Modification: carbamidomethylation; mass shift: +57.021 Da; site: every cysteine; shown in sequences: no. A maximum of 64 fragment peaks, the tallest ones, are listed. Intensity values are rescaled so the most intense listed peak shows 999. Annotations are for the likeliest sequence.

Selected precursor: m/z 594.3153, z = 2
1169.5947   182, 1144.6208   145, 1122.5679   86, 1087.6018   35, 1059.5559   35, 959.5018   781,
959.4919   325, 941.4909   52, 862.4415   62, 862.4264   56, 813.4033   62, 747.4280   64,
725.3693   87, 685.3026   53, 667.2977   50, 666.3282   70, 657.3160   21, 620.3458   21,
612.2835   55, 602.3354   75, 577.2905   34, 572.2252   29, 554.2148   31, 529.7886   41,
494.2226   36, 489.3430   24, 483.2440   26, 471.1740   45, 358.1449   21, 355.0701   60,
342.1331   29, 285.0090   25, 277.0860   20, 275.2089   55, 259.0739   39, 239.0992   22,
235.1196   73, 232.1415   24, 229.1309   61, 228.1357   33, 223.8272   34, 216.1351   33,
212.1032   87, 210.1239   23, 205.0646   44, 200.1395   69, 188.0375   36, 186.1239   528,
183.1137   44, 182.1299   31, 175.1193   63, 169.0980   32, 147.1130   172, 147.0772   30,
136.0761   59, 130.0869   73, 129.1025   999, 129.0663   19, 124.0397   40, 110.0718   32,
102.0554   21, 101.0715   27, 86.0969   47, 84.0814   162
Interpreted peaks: 84.08: Imm-K-NH3 | 86.10: Imm-L/I | 102.06: Imm-E | 129.10: y1-H2O | 130.09: y1-NH3 | 147.11: y1 | 212.10: b2-NH3 | 229.13: b2 | 275.21: y2 | 342.13: int PDE | 471.17: int PDEE | 489.34: y4 | 572.23: int PDEET | 685.30: int PDEETL | 747.43: y6 | 862.44: y7 | 941.49: y8-H2O | 959.50: y8 | 1087.60: y9
Proposed sequence: (carb)-GKPDEETLKK
ID confidence: moderate, 80%

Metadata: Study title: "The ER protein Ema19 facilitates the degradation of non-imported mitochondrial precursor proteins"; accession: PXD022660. Species in the dataset: Chlamydomonas reinhardtii and Saccharomyces cerevisiae. Recorded for this sample: material: cell lysate; medium: full medium with 2% glucose; extract: GFP-Trap co-immunoprecipitation, on-bead tryptic digest. The proteins were cleaved with trypsin. MS instrument: Q Exactive HF. Note that fragments of known charge are reported as if singly charged.